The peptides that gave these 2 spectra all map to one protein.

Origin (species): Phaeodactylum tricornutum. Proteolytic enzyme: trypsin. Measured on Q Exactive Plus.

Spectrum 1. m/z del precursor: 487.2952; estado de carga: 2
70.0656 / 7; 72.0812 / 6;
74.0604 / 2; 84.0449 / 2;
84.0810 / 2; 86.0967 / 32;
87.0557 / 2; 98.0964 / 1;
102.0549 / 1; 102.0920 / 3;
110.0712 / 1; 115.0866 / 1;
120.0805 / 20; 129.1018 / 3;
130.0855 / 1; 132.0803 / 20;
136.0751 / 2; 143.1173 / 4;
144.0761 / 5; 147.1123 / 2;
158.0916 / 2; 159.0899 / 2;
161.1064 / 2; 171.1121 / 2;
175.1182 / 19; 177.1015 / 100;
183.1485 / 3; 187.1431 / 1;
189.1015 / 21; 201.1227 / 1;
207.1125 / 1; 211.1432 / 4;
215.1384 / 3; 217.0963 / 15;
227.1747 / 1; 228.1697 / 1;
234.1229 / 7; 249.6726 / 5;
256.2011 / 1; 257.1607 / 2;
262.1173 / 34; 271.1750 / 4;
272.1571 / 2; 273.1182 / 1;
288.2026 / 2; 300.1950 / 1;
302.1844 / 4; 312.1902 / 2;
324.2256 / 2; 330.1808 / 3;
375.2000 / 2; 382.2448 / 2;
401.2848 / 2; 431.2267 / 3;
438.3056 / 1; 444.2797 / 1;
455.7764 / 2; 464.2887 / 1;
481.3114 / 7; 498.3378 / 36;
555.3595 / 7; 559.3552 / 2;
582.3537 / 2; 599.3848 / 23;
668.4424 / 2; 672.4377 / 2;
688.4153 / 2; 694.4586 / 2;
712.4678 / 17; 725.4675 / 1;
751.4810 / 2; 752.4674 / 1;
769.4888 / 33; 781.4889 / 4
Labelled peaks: {"175.1182": "y1+ +R", "288.2026": "y2+ +L", "401.2848": "y3+ +L", "498.3378": "y4+ +P", "249.6726": "y4++", "599.3848": "y5+ +T", "300.1950": "y5++", "712.4678": "y6+ +L", "769.4888": "y7+ +G", "262.1173": "b2+ +(+57.02)-FG", "375.2000": "b3+ +L", "158.0916": "y1-NH3+", "271.1750": "y2-NH3+", "481.3114": "y4-NH3+", "582.3537": "y5-NH3+", "694.4586": "y6-H2O+", "751.4810": "y7-H2O+", "752.4674": "y7-NH3+", "177.1015": "a1+", "234.1229": "a2+", "143.1173": "int GL-CO", "171.1121": "int GL", "183.1485": "int PL-CO", "187.1431": "int LT-CO", "211.1432": "int PL", "215.1384": "int LT", "227.1747": "int LL", "272.1571": "int GLT", "312.1902": "int LTP", "324.2256": "int PLL", "70.0656": "imm P", "74.0604": "imm T", "86.0967": "imm L/I", "120.0805": "imm F"}
Matches:
1) (+57.02)-FGLTPLLR - probable

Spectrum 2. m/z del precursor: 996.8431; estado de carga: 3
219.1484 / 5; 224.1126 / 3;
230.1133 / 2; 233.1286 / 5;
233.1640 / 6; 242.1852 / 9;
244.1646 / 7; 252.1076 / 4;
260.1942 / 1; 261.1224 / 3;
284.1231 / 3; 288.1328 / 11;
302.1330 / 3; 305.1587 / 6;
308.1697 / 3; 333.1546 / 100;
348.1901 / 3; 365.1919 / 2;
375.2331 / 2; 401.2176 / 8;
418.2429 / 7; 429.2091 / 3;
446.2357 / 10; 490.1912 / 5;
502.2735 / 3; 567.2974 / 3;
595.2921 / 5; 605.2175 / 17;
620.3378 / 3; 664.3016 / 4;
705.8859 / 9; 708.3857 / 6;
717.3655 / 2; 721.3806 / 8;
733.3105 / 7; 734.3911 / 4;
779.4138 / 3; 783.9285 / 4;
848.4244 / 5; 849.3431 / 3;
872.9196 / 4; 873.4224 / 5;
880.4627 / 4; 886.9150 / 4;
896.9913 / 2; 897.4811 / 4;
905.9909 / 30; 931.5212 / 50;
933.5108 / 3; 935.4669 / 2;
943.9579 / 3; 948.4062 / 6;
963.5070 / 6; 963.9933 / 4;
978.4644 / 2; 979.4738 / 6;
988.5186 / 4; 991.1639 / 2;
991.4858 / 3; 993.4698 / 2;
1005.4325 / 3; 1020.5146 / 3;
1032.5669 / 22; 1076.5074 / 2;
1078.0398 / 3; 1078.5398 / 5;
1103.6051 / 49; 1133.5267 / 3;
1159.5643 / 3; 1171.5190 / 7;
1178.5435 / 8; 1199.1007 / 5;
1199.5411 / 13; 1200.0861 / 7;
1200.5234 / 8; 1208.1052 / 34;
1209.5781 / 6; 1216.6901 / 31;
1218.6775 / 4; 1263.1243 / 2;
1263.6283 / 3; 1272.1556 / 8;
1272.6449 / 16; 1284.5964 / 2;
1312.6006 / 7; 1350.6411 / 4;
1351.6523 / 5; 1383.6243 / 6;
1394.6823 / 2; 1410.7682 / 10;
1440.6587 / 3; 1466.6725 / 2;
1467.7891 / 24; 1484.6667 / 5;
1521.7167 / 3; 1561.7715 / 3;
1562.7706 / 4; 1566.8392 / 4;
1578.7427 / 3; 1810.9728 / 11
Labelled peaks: {"375.2331": "y3+ +VTR", "620.3378": "y6+ +SSA", "721.3806": "y7+ +T", "931.5212": "y9+ +PI", "1032.5669": "y10+ +T", "1103.6051": "y11+ +A", "1216.6901": "y12+ +L", "1410.7682": "y13+ +H(+57.02)", "705.8859": "y13++", "1467.7891": "y14+ +G", "734.3911": "y14++", "1566.8392": "y15+ +V", "783.9285": "y15++", "1810.9728": "y17+ +PF", "905.9909": "y17++", "963.5070": "y18++ +D", "1159.5643": "y21++ +YND", "1208.1052": "y22++ +P", "333.1546": "b3+ +ANF", "446.2357": "b4+ +I", "1178.5435": "b10+", "1521.7167": "b13+ +PFV", "1578.7427": "b14+ +G", "886.9150": "b15++ +H(+57.02)", "1078.0398": "b19++", "1272.1556": "b23++", "896.9913": "y17-H2O++", "897.4811": "y17-NH3++", "1199.1007": "y22-H2O++", "429.2091": "b4-NH3+", "1020.5146": "b18-H2O++", "1263.1243": "b23-H2O++", "1263.6283": "b23-NH3++", "305.1587": "a3+", "418.2429": "a4+", "991.1639": "prec-NH3+++", "224.1126": "int GH(+57.02)-CO", "233.1286": "int PY-CO", "242.1852": "int IK", "252.1076": "int GH(+57.02)", "261.1224": "int PY", "308.1697": "int H(+57.02)L", "365.1919": "int GH(+57.02)L", "401.2176": "int PFVG", "490.1912": "int PYND", "595.2921": "int PFVGH(+57.02)", "605.2175": "int PYNDD", "1078.5398": "b19++ isotope"}
Matches:
1) ANFIKPYNDDPFVGH(+57.02)LATPITSSAVTR - probable

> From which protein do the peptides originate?
Photosystem I reaction center subunit XI (psaL, A0T0M6).

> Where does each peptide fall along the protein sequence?
ANFIKPYNDDPFVGHLATPITSSAVTR (2-28), FGLTPLLR (39-46).

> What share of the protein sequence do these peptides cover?
Coverage: 35 of 151 residues, 23%.